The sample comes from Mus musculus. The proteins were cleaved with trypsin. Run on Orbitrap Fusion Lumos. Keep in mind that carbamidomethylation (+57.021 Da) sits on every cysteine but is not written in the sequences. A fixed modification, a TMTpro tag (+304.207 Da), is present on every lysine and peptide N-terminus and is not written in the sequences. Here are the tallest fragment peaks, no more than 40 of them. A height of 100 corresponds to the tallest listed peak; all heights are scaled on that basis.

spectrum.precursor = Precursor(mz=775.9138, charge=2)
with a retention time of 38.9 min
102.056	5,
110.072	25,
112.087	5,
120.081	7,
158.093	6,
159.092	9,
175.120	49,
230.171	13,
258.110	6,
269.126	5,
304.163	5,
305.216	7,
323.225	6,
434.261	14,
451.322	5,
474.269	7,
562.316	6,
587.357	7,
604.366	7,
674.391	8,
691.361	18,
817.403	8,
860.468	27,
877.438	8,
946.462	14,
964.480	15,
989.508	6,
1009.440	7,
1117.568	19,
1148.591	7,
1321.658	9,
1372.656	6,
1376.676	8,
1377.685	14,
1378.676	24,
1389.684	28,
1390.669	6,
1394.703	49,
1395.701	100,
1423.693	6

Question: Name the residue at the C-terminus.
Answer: The residue is arginine (R).

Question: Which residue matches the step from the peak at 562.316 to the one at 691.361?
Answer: Taking the difference yields 129.045, in agreement with glutamate (E), residue mass 129.043.

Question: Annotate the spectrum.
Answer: 102.056 immonium E | 112.087 immonium R-17 | 158.093 y1-17 | 159.092 immonium W | 175.120 y1 | 304.163 y2 | 305.216 intact tag | 434.261 b1 | 474.269 y4 | 562.316 b2 | 587.357 y5 | 674.391 y6 | 691.361 b3 | 860.468 y7 | 877.438 b4 | 946.462 b5-18 | 964.480 b5 | 989.508 y8 | 1117.568 y9 | 1148.591 b7

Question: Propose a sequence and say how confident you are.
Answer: EQEWSLAVER
Confidence in the match: 0.99